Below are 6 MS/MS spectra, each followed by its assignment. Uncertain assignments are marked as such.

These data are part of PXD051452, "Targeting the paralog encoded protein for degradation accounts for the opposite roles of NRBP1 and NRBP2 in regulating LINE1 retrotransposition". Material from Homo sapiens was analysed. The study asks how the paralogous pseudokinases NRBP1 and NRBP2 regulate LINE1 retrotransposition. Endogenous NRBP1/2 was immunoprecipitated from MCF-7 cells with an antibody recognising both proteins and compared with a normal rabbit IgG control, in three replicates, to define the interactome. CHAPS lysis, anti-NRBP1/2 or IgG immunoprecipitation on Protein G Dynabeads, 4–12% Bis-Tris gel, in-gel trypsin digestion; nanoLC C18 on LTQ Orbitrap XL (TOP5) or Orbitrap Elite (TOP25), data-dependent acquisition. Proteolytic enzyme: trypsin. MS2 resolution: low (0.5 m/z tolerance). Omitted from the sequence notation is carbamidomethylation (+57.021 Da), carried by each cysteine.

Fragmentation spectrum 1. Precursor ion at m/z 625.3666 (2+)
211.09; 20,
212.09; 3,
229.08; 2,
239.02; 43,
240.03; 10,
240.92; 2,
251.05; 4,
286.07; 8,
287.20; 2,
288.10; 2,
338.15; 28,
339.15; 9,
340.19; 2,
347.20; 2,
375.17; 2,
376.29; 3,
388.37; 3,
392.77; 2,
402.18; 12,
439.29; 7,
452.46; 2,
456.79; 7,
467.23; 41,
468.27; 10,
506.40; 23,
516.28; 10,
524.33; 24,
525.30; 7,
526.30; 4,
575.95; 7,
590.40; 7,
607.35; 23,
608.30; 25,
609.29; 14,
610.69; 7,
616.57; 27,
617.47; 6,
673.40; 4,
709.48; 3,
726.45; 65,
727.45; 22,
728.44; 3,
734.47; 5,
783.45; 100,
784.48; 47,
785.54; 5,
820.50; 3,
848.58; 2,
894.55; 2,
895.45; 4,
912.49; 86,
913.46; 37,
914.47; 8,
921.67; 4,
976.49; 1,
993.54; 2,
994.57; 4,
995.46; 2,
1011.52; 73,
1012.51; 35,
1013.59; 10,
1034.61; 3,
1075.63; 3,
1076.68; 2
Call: [+26.0157]-VLVEGPLNNLR, 80%; else something else, 20%
Precursor neutral mass: 1248.719 Da
Identified fragments: 211.09 (a(2)), 239.02 (b(2)), 288.10 (y(2)), 338.15 (b(3)), 402.18 (y(3)), 439.29 (a(4)), 456.79 (y(8)++), 467.23 (b(4)), 468.27 (b(4) isotope), 506.40 (y(9)++ or b(5)-H2O), 516.28 (y(4)), 524.33 (b(5)), 525.30 (b(5) isotope), 616.57 (precursor-H2O++), 726.45 (y(6)), 727.45 (y(6) isotope), 734.47 (b(7)), 783.45 (y(7)), 784.48 (y(7) isotope), 820.50 (a(8)), 848.58 (b(8)), 894.55 (y(8)-H2O), 895.45 (y(8)-NH3), 912.49 (y(8)), 913.46 (y(8) isotope), 993.54 (y(9)-H2O), 994.57 (y(9)-NH3), 995.46 (y(9)-NH3 isotope), 1011.52 (y(9)), 1012.51 (y(9) isotope), 1075.63 (b(10)), 1076.68 (b(10) isotope)

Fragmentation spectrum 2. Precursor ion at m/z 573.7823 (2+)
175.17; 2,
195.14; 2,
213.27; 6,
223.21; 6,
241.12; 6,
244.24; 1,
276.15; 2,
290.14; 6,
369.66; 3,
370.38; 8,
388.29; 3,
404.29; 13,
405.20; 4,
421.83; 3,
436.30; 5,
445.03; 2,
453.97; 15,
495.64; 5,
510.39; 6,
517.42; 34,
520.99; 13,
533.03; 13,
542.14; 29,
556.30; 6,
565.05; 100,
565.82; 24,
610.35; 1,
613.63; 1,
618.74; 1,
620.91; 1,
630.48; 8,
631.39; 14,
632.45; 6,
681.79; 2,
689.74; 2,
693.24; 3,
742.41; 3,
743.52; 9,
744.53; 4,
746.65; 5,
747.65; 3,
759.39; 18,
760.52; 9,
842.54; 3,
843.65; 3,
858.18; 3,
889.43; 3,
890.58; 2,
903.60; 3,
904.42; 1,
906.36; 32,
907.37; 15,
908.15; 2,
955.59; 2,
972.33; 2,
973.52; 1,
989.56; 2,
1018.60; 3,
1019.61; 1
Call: [+26.0157]-LTM[+15.9949]QNLNDR, 65%; else [+26.0157]-ITM[+15.9949]QNLNDR, 25%
Precursor neutral mass: 1145.550 Da
Identified fragments for the first candidate: 175.17 (y(1)), 213.27 (a(2)), 223.21 (b(2)-H2O), 241.12 (b(2)), 290.14 (y(2)), 370.38 (b(3)-H2O), 388.29 (b(3)), 404.29 (y(3)), 405.20 (y(3) isotope), 453.97 (y(7)++), 517.42 (y(4)), 565.05 (precursor-H2O++), 630.48 (b(5)), 631.39 (y(5)), 632.45 (y(5) isotope), 742.41 (y(6)-NH3), 743.52 (b(6)), 744.53 (b(6) isotope), 759.39 (y(6)), 760.52 (y(6) isotope), 889.43 (y(7)-NH3), 890.58 (y(7)-NH3 isotope), 906.36 (y(7)), 907.37 (y(7) isotope), 955.59 (b(8)-NH3), 972.33 (b(8)), 973.52 (b(8) isotope), 989.56 (y(8)-H2O)

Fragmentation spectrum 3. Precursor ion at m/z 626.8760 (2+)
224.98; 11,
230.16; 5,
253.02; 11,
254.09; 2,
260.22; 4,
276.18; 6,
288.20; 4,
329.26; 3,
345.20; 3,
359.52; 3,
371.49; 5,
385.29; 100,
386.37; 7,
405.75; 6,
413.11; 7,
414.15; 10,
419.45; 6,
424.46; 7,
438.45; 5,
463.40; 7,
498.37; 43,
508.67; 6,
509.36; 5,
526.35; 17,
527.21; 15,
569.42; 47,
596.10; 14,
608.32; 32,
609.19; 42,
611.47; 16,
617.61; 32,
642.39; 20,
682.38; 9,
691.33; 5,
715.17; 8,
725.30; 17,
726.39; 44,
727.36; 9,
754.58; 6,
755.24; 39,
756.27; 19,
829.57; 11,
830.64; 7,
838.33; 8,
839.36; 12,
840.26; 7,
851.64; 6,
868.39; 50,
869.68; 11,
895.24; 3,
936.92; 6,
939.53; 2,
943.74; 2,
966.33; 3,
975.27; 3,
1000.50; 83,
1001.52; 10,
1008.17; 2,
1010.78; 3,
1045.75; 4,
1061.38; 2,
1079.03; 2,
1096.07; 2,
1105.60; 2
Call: [+26.0157]-LIGNM[+15.9949]ALLPIR, 90%
Organism: Homo sapiens
Precursor neutral mass: 1251.737 Da
Order taken from the database: L1-I2, G3-N4, I10-R11
Identified fragments: 288.20 (y(2)), 385.29 (y(3)), 386.37 (y(3) isotope), 498.37 (y(4)), 611.47 (y(5)), 617.61 (precursor-H2O++), 642.39 (b(6)), 682.38 (y(6)), 829.57 (y(7)), 830.64 (y(7) isotope), 851.64 (b(8)-NH3), 868.39 (b(8)), 1000.50 (y(9)), 1001.52 (y(9) isotope)

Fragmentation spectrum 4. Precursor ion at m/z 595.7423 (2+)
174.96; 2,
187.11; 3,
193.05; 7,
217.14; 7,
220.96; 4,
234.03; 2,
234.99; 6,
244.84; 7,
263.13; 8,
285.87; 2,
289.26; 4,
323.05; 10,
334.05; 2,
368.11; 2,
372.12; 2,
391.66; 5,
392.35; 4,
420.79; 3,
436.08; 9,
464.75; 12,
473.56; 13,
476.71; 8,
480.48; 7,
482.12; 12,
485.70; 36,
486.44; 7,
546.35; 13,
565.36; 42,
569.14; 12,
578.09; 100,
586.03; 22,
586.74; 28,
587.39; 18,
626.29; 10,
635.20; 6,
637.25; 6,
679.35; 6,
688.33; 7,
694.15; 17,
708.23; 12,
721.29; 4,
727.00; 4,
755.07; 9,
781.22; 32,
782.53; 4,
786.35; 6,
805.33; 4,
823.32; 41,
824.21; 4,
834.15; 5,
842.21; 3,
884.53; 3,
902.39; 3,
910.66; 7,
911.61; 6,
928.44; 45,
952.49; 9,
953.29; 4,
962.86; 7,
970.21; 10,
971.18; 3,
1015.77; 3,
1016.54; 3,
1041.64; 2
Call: unknown
Precursor neutral mass: 1189.470 Da

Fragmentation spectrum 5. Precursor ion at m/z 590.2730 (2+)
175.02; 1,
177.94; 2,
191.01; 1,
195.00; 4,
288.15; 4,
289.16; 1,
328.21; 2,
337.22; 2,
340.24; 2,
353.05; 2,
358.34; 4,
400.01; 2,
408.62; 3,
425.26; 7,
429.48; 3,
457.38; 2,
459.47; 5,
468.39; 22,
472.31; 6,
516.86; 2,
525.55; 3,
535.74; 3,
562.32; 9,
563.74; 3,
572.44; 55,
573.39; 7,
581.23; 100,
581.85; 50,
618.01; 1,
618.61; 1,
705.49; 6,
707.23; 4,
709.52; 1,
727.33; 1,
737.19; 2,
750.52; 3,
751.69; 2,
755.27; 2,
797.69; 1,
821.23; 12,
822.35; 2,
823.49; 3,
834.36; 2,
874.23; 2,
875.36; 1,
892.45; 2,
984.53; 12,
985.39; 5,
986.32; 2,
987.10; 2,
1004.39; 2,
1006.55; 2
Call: EDTEE[+14.0157]HHLR, 90%
Formula: C48H74N16O19
Precursor neutral mass: 1178.531 Da
Order taken from the database: E1-D2, L8-R9
Identified fragments: 288.15 (y(2)), 328.21 (b(3)-H2O), 425.26 (y(3)), 468.39 (y(7)++), 562.32 (y(4)), 581.23 (precursor-H2O++), 705.49 (y(5)), 737.19 (b(6)-H2O), 755.27 (b(6)), 834.36 (y(6)), 874.23 (b(7)-H2O), 875.36 (b(7)-H2O isotope), 892.45 (b(7))

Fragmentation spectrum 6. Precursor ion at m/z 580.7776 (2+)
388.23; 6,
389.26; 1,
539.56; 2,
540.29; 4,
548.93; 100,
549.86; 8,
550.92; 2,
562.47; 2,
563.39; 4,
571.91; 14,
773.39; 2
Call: unknown
Precursor neutral mass: 1159.541 Da